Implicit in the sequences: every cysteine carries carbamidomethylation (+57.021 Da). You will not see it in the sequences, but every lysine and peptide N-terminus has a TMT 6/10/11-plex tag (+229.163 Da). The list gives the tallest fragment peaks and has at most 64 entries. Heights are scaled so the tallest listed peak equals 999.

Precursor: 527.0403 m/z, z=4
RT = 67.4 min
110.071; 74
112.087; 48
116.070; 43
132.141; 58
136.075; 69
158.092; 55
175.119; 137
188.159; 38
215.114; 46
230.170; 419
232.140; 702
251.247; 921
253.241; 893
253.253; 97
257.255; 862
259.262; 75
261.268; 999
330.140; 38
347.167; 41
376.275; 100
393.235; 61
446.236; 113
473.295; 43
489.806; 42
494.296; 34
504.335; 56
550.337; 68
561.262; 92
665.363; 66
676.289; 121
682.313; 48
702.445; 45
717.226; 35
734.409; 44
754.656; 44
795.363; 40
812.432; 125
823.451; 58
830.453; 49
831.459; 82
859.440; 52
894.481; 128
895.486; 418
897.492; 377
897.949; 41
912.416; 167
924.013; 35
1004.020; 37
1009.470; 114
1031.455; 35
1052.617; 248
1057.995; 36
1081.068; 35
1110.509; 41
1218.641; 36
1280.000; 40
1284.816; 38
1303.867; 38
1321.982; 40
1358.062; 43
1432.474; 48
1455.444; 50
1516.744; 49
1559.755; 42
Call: YKEVTPPRDDVDGR
Probability: 99%
Chemical formula: C86[13C]8H151N23[15N]2O29 | Calculated mass: 2104.1319 Da | Error: +0.1 ppm | Matched intensity: 26% | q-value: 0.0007 | Protein's organism: Mytilus galloprovincialis
Peaks accounted for: 112.087 (imm. R-NH3), 136.075 (imm. Y), 158.092 (y1-NH3), 175.119 (y1), 215.114 (y2-NH3), 230.170 (intact tag), 232.140 (y2), 330.140 (y3-NH3), 347.167 (y3), 393.235 (b1), 446.236 (y4), 489.806 (b4^2), 561.262 (y5), 676.289 (y6), 830.453 (b10^2), 912.416 (y8-NH3), 1009.470 (y9-NH3), 1110.509 (y10-NH3)

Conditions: Organism: Mytilus galloprovincialis. Recorded for this sample: run type: fraction series; material: gills; mixed conditions: control, solvent control (acetone) and TDCPP 10 µg/L at 7 and 28 days; extract: high pH reversed-phase peptide fraction; fraction: fraction 4. Proteolysis was carried out with trypsin. These spectra were measured on LTQ Orbitrap Elite.